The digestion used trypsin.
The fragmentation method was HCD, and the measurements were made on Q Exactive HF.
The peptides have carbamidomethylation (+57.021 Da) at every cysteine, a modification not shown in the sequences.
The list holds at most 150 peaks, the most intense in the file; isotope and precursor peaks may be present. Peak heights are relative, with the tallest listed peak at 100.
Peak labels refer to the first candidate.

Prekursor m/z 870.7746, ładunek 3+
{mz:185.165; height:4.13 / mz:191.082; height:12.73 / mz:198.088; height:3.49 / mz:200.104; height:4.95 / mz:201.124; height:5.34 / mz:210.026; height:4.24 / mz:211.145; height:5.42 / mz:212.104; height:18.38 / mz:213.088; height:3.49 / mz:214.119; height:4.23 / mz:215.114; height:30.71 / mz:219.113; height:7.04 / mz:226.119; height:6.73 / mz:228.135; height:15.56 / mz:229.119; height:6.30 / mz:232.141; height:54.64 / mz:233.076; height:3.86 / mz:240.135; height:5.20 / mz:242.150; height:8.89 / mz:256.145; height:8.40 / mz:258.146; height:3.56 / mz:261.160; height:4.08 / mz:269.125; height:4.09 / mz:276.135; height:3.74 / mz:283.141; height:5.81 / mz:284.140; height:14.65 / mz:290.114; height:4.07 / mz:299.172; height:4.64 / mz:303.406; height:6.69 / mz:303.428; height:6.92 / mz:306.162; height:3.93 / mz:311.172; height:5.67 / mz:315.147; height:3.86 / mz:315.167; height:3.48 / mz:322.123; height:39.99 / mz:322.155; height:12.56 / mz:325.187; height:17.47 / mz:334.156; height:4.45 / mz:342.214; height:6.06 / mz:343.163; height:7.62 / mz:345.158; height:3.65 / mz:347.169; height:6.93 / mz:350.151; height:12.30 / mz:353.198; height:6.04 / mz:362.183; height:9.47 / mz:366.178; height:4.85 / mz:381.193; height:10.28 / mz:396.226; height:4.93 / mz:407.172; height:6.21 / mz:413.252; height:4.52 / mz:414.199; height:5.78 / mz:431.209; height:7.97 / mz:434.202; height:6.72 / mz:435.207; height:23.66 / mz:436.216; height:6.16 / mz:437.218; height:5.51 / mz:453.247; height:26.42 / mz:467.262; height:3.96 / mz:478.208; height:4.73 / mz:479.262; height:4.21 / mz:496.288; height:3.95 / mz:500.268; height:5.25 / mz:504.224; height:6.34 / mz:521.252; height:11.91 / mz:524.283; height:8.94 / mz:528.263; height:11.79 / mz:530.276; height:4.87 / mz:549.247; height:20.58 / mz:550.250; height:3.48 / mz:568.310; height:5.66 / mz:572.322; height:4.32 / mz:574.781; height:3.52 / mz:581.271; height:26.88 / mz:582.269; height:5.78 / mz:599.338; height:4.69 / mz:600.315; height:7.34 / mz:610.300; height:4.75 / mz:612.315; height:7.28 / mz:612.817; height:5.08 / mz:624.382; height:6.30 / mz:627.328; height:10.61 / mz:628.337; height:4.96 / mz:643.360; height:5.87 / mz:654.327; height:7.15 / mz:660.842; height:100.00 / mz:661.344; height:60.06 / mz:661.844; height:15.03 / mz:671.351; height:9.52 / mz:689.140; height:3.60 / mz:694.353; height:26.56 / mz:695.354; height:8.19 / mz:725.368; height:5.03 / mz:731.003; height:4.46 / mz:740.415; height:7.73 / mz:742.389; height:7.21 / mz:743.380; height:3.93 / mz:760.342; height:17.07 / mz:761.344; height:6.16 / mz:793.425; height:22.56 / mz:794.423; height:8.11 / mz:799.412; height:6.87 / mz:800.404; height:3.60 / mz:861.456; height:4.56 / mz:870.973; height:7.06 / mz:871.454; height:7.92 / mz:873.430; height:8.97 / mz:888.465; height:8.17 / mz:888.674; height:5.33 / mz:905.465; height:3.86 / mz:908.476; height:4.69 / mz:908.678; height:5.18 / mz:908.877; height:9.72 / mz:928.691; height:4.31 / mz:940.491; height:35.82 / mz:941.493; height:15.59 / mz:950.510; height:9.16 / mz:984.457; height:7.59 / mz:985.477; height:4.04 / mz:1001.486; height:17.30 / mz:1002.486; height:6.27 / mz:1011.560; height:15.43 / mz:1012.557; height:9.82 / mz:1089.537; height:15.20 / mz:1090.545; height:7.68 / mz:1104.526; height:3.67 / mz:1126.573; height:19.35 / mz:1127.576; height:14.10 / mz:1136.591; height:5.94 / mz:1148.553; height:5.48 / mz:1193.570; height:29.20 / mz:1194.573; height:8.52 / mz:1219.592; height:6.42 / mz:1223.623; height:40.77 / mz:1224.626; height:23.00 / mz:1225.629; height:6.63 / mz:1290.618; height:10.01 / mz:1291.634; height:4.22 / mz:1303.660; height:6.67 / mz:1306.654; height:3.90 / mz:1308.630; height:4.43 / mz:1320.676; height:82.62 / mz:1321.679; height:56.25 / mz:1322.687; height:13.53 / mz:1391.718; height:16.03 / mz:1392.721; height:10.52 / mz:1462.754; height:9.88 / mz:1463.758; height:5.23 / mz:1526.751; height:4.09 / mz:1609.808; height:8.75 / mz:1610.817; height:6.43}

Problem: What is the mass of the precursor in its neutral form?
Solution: Mass (neutral) 2609.302 Da, computed as (m/z − 1.00728) × 3.

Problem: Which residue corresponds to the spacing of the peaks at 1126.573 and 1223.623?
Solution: Gap of 97.050 observed, consistent with residue mass 97.053 for proline (P).

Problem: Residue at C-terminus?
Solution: Arginine, R.

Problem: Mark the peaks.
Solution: internal GAA at 200.104 | internal PN at 212.104 | y2-NH3 at 215.114 | internal FA at 219.113 | internal NL at 228.135 | y2 at 232.141 | internal AAP at 240.135 | internal LQ at 242.150 | internal PW-CO at 256.145 | internal LF at 261.160 | internal QF at 276.135 | internal APN at 283.141 | internal PW at 284.140 | internal WF-CO at 306.162 | internal WGA at 315.147 | a2 at 322.155 | internal PNL at 325.187 | internal WF at 334.156 | y3 at 347.169 | b2 at 350.151 | internal PPW at 381.193 | internal APNL at 396.226 | b3 at 407.172 | internal PWF at 431.209 | y4 at 434.202 | internal PNLQ at 453.247 | b4 at 478.208 | a5 at 521.252 | internal PPWF at 528.263 | internal PWFV at 530.276 | b5 at 549.247 | b5 13C at 550.250 | y5 at 581.271 | y5 13C at 582.269 | internal PNLQF at 600.315 | y10++ at 612.315 | y10++ 13C at 612.817 | internal PPWFV at 627.328 | internal PPWFV 13C at 628.337 | internal PWFVL at 643.360 | y11++ at 660.842 | y11++ 13C at 661.344 | y11++ 13C2 at 661.844 | internal PNLQFA at 671.351 | y6 at 694.353 | y6 13C at 695.354 | internal PPWFVL at 740.415 | b7 at 760.342 | b7 13C at 761.344 | y7 at 793.425 | y7 13C at 794.423 | b8 at 873.430 | y8 at 940.491 | y8 13C at 941.493 | b9-NH3 at 984.457 | b9 at 1001.486 | b9 13C at 1002.486 | y9 at 1126.573 | y9 13C at 1127.576 | b10 at 1148.553 | b11 at 1219.592 | y10 at 1223.623 | y10 13C at 1224.626 | y10 13C2 at 1225.629 | b12 at 1290.618 | y11-NH3 at 1303.660 | y11 at 1320.676 | y11 13C at 1321.679 | y11 13C2 at 1322.687 | y12 at 1391.718 | y12 13C at 1392.721 | y13 at 1462.754 | y13 13C at 1463.758 | y14 at 1609.808 | y14 13C at 1610.817

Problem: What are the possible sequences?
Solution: YWGAAPNLQFAAPPWFVLFSN[Deamidated]GR (very strong)

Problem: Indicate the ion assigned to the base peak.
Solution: Identity of m/z 660.842: y11++ - the last 11 residues (PPWFVLFSNGR), charge 2+.

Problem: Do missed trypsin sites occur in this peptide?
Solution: The peptide contains none.

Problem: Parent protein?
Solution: Lcl C-terminal domain-containing protein (NITINOP_0132, A0A0S4KRZ4), residues 138 to 160.